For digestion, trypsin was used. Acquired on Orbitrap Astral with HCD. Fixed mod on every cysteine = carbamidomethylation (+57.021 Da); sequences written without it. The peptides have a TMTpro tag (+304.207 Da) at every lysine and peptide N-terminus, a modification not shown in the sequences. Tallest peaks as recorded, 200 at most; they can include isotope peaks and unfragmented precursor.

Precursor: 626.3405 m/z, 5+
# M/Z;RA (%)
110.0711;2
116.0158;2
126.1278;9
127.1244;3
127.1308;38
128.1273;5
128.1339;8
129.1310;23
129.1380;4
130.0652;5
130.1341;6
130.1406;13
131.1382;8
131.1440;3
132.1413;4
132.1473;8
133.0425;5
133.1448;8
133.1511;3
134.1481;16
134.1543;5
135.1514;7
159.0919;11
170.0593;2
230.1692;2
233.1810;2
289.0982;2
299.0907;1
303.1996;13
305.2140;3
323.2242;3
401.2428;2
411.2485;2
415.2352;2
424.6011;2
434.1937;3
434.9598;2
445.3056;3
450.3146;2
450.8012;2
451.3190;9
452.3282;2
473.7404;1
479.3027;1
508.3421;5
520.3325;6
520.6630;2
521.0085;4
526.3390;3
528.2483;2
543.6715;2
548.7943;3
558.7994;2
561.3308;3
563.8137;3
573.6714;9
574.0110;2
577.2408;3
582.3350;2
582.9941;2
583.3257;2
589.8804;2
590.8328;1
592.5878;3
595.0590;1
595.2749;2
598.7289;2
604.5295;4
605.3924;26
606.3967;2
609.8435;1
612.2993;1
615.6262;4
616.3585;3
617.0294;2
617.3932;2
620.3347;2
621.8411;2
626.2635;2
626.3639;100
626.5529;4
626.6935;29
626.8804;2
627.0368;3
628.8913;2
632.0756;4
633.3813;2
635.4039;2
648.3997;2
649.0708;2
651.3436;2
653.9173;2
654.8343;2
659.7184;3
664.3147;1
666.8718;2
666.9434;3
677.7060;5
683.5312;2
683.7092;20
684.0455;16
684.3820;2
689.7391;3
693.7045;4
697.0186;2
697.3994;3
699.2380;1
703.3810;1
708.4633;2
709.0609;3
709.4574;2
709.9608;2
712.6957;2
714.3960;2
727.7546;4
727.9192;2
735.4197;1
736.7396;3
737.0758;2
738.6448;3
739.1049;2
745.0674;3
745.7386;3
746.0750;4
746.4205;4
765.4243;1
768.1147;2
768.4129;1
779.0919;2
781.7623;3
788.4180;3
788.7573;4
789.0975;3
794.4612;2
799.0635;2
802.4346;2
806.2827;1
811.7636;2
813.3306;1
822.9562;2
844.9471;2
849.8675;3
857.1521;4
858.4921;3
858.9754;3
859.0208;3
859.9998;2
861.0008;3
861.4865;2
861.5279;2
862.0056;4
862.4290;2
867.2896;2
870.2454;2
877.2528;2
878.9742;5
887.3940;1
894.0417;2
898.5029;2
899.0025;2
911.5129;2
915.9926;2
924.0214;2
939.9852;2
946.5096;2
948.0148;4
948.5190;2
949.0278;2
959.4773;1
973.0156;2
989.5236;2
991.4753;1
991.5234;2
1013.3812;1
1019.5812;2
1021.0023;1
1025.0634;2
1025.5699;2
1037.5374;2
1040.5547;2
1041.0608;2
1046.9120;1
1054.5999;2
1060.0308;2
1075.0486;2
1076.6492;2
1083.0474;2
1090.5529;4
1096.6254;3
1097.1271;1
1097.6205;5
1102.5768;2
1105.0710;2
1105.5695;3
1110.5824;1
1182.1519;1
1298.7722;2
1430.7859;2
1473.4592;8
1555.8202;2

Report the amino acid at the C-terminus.
Residue: lysine (K).

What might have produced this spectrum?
{"YKKPECQSDWQCPGK": "secure, 99%"}

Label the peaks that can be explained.
mz,ion
451.3190,y1
508.3421,y2
605.3924,y3
303.1996,y3 2+
765.4243,y4
849.8675,y11 2+
666.9434,b3 2+
520.3325,b5 3+
859.9998,b6 2+
573.6714,b6 3+
616.3585,b7 3+
1025.0634,b9 2+
683.7092,b9 3+
745.7386,b10 3+
788.4180,b11 3+
133.0425,imm(C(cam))
159.0919,imm(W)
305.2140,intact tag
126.1278,tag reporter
127.1244,tag reporter
127.1308,tag reporter
128.1273,tag reporter
128.1339,tag reporter
129.1310,tag reporter
129.1380,tag reporter
130.1341,tag reporter
130.1406,tag reporter
131.1382,tag reporter
131.1440,tag reporter
132.1413,tag reporter
132.1473,tag reporter
133.1448,tag reporter
133.1511,tag reporter
134.1481,tag reporter
134.1543,tag reporter
135.1514,tag reporter
520.6630,b5 3+ 13C
574.0110,b6 3+ 13C
606.3967,y3 13C
684.0455,b9 3+ 13C
684.3820,b9 3+ 13C2
746.0750,b10 3+ 13C
788.7573,b11 3+ 13C
789.0975,b11 3+ 13C2
1025.5699,b9 2+ 13C